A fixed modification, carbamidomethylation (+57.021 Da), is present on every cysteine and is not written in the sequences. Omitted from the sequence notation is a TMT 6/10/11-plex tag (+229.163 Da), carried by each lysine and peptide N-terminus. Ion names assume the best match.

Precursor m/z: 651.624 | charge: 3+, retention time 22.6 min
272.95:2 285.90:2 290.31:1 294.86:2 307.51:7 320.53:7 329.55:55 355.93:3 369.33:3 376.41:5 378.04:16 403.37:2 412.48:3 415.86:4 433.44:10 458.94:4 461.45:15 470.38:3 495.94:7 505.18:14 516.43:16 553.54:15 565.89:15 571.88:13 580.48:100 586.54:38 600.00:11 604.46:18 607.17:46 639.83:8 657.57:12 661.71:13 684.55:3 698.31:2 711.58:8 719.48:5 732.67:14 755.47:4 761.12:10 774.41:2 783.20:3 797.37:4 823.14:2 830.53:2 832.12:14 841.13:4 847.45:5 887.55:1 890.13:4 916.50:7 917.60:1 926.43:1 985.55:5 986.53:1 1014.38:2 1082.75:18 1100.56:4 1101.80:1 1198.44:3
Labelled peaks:
403.37: y3 +LDR
516.43: y4 +L
732.67: y6 +TD
847.45: y7 +D
1198.44: y10 +PS[+79.9663]S
600.00: y10++
755.47: b4
553.54: b7++ +PS[+79.9663]S
661.71: b9++ +DT
719.48: b10++ +D
832.12: b12++ +LL
890.13: b13++ +D
916.50: y8-H2O
1100.56: y10-H3PO4
470.38: b2-NH3
657.57: b4-H3PO4
329.55: b4-H3PO4++
461.45: b6-H3PO4++
505.18: b7-H3PO4++
783.20: b12-H3PO4++
841.13: b13-H3PO4++
378.04: b5-H3PO4++ or b4++
917.60: y8-H2O isotope
Ranked matches: {"RTTS[+79.9663]PS[+79.9663]SDTDLLDR": "possible, 50%", "RTTS[+79.9663]PSS[+79.9663]DTDLLDR": "possible, 40%"}
Localization is not certain.
Protein: PHD finger protein 12 (PHF12, Q96QT6)
Residues: 128-141
Observed mass: 1951.850 Da

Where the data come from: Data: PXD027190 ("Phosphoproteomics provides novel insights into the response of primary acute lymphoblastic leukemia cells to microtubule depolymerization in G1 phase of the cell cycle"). The biological source of the sample is Homo sapiens. The sample: strain: ALL-5 primary acute lymphoblastic leukemia cells; material: cells (G1 phase, elutriated); health: acute lymphoblastic leukemia; medium: Iscove's Modified Dulbecco's Medium with supplements; extract: phosphopeptide enriched (TiO2 and Fe-NTA). Digestion was done with trypsin. Run on Orbitrap Fusion Lumos. Fragment m/z values are accurate only to about 0.5.